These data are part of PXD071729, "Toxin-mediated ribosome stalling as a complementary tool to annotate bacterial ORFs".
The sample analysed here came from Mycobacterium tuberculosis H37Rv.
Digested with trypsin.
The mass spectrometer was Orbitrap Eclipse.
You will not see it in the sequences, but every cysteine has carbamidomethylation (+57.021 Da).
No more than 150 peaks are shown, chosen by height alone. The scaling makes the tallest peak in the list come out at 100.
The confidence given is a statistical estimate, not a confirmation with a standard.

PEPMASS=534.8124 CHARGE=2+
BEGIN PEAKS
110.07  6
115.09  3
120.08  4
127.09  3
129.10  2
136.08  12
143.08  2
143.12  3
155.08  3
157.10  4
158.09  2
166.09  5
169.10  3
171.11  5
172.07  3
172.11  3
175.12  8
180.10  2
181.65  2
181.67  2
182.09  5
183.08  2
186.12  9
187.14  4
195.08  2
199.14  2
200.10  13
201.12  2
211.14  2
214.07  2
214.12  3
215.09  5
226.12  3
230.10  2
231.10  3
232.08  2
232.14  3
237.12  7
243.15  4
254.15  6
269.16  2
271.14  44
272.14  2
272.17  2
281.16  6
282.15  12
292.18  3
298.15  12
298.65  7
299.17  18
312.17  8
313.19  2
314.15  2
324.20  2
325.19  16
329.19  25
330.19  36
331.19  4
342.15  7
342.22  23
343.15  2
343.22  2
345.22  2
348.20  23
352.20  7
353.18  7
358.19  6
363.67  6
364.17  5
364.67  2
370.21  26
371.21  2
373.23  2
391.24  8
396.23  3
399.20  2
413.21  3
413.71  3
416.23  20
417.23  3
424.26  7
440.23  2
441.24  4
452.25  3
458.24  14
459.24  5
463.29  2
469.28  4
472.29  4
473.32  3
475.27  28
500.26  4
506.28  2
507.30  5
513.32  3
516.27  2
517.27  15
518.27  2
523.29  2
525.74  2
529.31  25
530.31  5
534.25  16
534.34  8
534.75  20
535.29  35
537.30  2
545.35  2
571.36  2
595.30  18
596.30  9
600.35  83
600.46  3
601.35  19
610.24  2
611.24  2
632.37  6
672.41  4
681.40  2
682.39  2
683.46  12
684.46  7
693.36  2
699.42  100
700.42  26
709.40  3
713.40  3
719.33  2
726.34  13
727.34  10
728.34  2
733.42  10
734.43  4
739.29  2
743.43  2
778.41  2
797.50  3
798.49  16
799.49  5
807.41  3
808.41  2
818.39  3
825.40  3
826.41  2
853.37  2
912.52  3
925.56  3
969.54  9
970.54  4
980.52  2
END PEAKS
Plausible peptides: {"VGNVVALSPGR": 0.99}
Modified residues: none
Formula: C46H81N15O14
Precursor error: +1.4 ppm
Share of listed intensity explained: 46%
Bond coverage: 10 of 10
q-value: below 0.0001
Organism: Mycobacterium tuberculosis
Neutral mass: 1067.610 Da
Stretches of unproven order: none
Peak labels:
127.09: int. PG-CO
129.10: a_2
143.12: int. VA-CO
155.08: int. PG
157.10: b_2
158.09: y_1-NH3
171.11: int. VA
172.07: int. GN
175.12: y_1
186.12: int. NV-CO
199.14: int. VV
201.12: int. LS
214.12: int. NV
232.14: y_2
243.15: a_3
271.14: b_3
272.14: b_3 M+1
312.17: y_3-NH3
313.19: int. NVV
329.19: y_3
342.22: a_4
343.22: a_4 M+1
352.20: b_4-H2O
353.18: b_4-NH3
370.21: b_4
371.21: b_4 M+1
399.20: y_4-NH3
416.23: y_4
417.23: y_4 M+1
452.25: b_5-NH3
469.28: b_5
523.29: b_6-NH3
529.31: y_5
530.31: y_5 M+1
600.35: y_6
601.35: y_6 M+1
681.40: y_7-H2O
682.39: y_7-NH3
699.42: y_7
700.42: y_7 M+1
798.49: y_8
799.49: y_8 M+1
912.52: y_9
969.54: y_10
970.54: y_10 M+1
Likely co-fragmented peptide: DGYTSTVLGR, 2+, precursor 534.77. Ions: y_3 345.22, y_5 545.35, y_6 632.37, y_7 733.42